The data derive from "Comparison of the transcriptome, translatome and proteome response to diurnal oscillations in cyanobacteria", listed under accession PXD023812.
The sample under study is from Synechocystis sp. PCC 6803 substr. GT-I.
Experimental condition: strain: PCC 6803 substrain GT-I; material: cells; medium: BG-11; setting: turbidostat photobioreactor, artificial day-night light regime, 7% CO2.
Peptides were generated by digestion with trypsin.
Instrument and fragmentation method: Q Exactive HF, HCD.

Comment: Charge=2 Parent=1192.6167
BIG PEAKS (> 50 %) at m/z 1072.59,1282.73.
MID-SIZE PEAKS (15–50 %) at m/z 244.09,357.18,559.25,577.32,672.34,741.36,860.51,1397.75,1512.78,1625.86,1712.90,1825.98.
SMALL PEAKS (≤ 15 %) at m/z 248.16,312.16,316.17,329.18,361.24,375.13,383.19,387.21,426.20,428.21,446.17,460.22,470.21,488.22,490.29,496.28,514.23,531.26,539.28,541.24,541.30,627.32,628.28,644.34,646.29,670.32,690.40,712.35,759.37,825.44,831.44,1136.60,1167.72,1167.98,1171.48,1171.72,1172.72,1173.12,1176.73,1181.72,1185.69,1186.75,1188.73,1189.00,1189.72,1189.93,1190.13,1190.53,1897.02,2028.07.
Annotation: 248.16 y2, 361.24 y3, 490.29 y4, 577.32 y5, 690.40 y6, 860.51 y8, 1072.59 y10, 1282.73 y12, 1397.75 y13, 1512.78 y14, 1625.86 y15, 1712.90 y16, 1825.98 y17, 1897.02 y18, 2028.07 y19, 244.09 b3, 357.18 b4, 488.22 b5, 559.25 b6, 672.34 b7, 759.37 b8, 470.21 b5-18, 541.24 b6-18, 741.36 b8-18, 329.18 a4, 460.22 a5, 531.26 a6, 644.34 a7, 316.17 int AIM, 383.19 int LPDG, 387.21 int AIMA, 496.28 int PDGLL
Putative peptide: GDAIMALSLDDPLPDGLLSEITK
Estimated confidence: confident, 99%
Modifications: none | Molecular formula: C104H174N24O37S | Calculated monoisotopic mass: 2383.2192 Da | Cleavages seen: 16 of 22 | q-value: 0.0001 | Protein match: D-3-phosphoglycerate dehydrogenase (serA, P73821) | Organism: Synechocystis sp.